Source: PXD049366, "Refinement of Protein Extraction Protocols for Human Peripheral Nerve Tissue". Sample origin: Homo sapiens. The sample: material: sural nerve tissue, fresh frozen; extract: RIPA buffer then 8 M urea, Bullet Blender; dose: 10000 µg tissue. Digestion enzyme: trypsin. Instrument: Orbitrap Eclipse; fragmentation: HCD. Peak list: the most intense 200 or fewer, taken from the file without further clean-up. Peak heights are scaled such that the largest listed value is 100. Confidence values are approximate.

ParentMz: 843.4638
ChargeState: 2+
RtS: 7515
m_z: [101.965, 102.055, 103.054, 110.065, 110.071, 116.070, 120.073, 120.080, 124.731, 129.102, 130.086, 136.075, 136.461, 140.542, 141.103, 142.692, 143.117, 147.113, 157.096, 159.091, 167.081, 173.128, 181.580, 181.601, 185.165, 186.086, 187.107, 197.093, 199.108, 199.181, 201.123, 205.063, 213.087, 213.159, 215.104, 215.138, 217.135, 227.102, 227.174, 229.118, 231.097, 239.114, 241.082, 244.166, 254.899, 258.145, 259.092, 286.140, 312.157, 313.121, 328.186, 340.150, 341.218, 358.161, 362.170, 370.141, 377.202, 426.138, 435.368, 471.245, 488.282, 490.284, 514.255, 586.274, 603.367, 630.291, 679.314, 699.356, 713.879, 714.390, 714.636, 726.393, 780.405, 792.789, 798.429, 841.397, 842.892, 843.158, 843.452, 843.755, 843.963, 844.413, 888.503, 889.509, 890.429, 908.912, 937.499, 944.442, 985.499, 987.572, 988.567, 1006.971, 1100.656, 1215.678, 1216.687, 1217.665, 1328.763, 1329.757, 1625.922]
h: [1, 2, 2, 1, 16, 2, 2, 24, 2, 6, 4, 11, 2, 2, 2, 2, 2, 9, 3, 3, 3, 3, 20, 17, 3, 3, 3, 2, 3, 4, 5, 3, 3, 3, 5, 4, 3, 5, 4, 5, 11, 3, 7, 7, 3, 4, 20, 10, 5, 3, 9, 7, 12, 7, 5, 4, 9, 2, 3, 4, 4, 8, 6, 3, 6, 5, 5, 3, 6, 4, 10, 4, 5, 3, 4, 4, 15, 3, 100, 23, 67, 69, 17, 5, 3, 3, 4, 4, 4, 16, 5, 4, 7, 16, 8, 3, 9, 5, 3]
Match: EEVLDLVDAVILTEK
Posterior probability: 99%
Competing matches: nothing close
PTMs: none; Error: -0.3 ppm; Backbone bonds with an ion: 10 of 14; Protein match: Major vault protein (MVP, Q14764); Position in protein: 210-224; Termini: one end was not made by the enzyme
Interpreted peaks:
| m/z | ion |
|---|---|
| 102.055 | a1 |
| 129.102 | y1-H2O |
| 130.086 | y1-NH3 |
| 147.113 | y1 |
| 231.097 | a2 |
| 241.082 | b2-H2O |
| 258.145 | y2-H2O |
| 259.092 | b2 |
| 286.140 | internal VDA |
| 328.186 | internal VLD |
| 340.150 | b3-H2O |
| 358.161 | b3 |
| 377.202 | y3 |
| 471.245 | b4 |
| 490.284 | y4 |
| 586.274 | b5 |
| 603.367 | y5 |
| 699.356 | b6 |
| 798.429 | b7 |
| 888.503 | y8 |
| 889.509 | y8 isotope |
| 987.572 | y9 |
| 988.567 | y9 isotope |
| 1100.656 | y10 |
| 1215.678 | y11 |
| 1216.687 | y11 isotope |
| 1328.763 | y12 |
| 1329.757 | y12 isotope |